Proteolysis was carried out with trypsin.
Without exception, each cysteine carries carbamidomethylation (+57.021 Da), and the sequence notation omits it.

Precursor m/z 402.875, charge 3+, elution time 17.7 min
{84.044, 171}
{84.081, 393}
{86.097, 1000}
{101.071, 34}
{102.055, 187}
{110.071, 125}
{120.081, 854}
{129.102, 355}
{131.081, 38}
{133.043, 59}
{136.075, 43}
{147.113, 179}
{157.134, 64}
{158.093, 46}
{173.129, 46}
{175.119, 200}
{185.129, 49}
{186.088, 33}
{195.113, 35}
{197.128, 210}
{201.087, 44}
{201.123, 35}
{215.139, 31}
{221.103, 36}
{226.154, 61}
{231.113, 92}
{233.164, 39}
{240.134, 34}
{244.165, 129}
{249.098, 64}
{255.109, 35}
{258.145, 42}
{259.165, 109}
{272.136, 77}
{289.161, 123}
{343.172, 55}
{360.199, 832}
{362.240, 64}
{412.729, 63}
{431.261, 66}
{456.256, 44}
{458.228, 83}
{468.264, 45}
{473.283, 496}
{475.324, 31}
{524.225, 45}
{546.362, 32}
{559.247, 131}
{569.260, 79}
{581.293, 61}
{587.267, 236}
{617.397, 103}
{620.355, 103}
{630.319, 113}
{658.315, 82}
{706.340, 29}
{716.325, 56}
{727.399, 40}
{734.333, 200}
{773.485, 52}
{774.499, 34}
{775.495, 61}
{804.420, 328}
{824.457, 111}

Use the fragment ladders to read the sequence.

Precursor at m/z 402.875 and 3+, hence neutral mass 1205.603 Da.

The y ions, taken from the C-terminus, build up from water plus a proton (19.018):
y1 175.119: +156.101 = R
y2 289.161: +114.042 = N
y3 360.199: +71.038 = A
y4 473.283: +113.084 = L/I
y5 620.355: +147.072 = F
Delta (MH+ - last y): 586.26 = a gap that this step does not resolve

b-ion series, N-terminus onward, starting at 1.007 (a proton):
b2 258.145: +257.138 = a gap that could be E + K, or R + T
b4 458.228: +200.083 = a gap that could be A + E
b5 587.267: +129.039 = E
b6 734.333: +147.066 = F

Putting the steps together: [257.138 Da][200.083 Da]EFLANR. This is not a full sequence. L = Leu or Ile.

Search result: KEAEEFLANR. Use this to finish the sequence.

- KE: calculated 257.138, observed 257.138
- AE: calculated 200.080, observed 200.083
The whole peptide comes to 1205.604 Da, against 1205.603 measured.

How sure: 99%
Annotation: {"E-H2O immonium": 84.044, "K-NH3 immonium": 84.081, "L/I immonium": 86.097, "E immonium": 102.055, "F immonium": 120.081, "internal LA-CO": 157.134, "y1-NH3": 158.093, "y1": 175.119, "internal LA": 185.129, "internal AN": 186.088, "internal EA": 201.087, "b4-NH3++": 221.103, "b2-H2O": 240.134, "b2": 258.145, "y2-NH3": 272.136, "y2": 289.161, "y3-NH3": 343.172, "y3": 360.199, "y4-NH3": 456.256, "b4": 458.228, "y4": 473.283, "b5-H2O": 569.260, "b5": 587.267, "y5": 620.355, "a6": 706.340, "b6-H2O": 716.325, "b6": 734.333}
Probable second peptide in the scan: LSACGVAAISKK/3 at m/z 402.23, with y1 147.113, b2 201.123, y3 362.240, y4 475.324, y5 546.362, y6 617.397, y8 773.485